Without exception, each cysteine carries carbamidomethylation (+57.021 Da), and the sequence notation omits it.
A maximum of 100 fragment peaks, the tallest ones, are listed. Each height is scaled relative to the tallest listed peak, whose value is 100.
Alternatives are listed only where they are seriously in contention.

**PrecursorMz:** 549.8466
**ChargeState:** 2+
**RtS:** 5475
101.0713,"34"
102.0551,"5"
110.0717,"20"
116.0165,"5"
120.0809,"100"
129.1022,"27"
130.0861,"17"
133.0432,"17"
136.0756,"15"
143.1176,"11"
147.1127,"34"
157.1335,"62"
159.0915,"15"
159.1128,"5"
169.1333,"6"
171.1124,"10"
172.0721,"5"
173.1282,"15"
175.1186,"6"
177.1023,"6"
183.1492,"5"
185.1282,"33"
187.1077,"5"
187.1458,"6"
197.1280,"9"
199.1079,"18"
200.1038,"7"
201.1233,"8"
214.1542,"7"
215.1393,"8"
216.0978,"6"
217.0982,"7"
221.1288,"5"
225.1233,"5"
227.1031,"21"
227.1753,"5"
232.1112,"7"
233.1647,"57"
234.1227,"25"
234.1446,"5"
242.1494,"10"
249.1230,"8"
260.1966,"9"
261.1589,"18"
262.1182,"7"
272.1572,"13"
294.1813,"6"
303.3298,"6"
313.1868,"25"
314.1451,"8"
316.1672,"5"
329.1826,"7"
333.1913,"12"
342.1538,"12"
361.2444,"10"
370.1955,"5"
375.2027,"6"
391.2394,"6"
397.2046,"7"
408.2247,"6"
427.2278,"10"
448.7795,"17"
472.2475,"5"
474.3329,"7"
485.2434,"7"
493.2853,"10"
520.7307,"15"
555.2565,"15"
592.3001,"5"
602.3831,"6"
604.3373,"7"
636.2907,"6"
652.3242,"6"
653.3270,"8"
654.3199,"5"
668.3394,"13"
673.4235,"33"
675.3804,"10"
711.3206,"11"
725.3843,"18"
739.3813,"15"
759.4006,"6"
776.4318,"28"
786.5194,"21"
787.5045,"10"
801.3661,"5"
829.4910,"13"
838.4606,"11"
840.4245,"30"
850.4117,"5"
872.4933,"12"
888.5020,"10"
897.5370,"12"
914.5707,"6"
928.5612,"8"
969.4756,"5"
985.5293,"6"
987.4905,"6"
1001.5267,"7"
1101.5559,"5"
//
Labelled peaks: 101.07 is imm Q, 129.10 is y1-H2O, 130.09 is y1-NH3, 147.11 is y1, 157.13 is a2, 185.13 is b2, 260.20 is y2, 313.19 is b3, 361.24 is y3, 448.78 is y8-H2O^2+, 474.33 is y4, 602.38 is y5, 673.42 is y6, 897.54 is y8-NH3, 914.57 is y8
Interpretation: ALQIAQLTLK, probability 99%
Mods: none; Chemical formula: C50H91N13O14; Theoretical neutral mass: 1097.6808 Da; Backbone bonds with an ion: 8 of 9; Precursor neutral mass: 1097.679 Da; Stretches of unproven order: A1-L2

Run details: The peptides result from digestion with trypsin. Fragmented using HCD.